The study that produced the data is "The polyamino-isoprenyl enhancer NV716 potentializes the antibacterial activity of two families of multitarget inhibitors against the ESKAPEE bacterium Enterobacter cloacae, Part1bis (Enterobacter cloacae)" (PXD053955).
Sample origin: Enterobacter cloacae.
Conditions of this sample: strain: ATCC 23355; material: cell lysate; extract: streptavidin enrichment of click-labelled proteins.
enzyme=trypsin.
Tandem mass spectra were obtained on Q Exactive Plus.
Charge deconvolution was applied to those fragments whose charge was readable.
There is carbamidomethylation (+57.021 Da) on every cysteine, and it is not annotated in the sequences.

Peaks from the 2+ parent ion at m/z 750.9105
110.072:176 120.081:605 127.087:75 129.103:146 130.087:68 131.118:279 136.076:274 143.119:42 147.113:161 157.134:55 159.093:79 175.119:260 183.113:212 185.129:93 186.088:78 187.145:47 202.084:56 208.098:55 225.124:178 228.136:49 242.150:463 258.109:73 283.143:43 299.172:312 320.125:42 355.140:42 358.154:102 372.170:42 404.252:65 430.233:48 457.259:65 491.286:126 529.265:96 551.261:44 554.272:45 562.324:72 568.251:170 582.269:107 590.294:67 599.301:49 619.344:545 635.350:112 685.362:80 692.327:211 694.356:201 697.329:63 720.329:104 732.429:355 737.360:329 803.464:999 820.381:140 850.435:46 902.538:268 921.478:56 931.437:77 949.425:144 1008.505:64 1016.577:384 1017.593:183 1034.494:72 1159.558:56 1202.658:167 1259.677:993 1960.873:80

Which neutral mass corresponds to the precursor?
It comes to 1499.806 Da, via (m/z − 1.00728) × 2.

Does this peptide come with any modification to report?
No modification to report.

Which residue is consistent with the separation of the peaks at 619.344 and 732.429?
Taking the difference yields 113.085, in agreement with leucine or isoleucine (L/I), residue mass 113.084.

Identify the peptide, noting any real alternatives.
IQGWNVALGASGSIK (almost certain)

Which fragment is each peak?
m/z 147.11: y1+ +K
m/z 404.25: y4+ +GSI
m/z 491.29: y5+ +S
m/z 562.32: y6+ +A
m/z 619.34: y7+ +G
m/z 732.43: y8+ +L
m/z 803.46: y9+ +A
m/z 902.54: y10+ +V
m/z 1016.58: y11+ +N
m/z 1202.66: y12+ +W
m/z 1259.68: y13+ +G
m/z 242.15: b2+ +IQ
m/z 299.17: b3+ +G
m/z 599.30: b5+ +WN
m/z 129.10: y1-H2O+
m/z 130.09: y1-NH3+
m/z 685.36: y14-H2O++
m/z 225.12: b2-NH3+
m/z 582.27: b5-NH3+
m/z 157.13: AL-CO internal
m/z 185.13: AL internal
m/z 186.09: QG internal
m/z 358.15: GWN internal
m/z 372.17: QGW internal
m/z 159.09: imm. W

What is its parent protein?
Exopolyphosphatase (TUM16652_17860, A0ABD0BPK0), residues 207 to 221; the same sequence is also encoded elsewhere (other genes: 1).

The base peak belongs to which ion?
m/z 803.464 is due to y9+, that is, the last 9 residues (ALGASGSIK), charge 1+.

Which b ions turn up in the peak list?
b2, b3 and b5.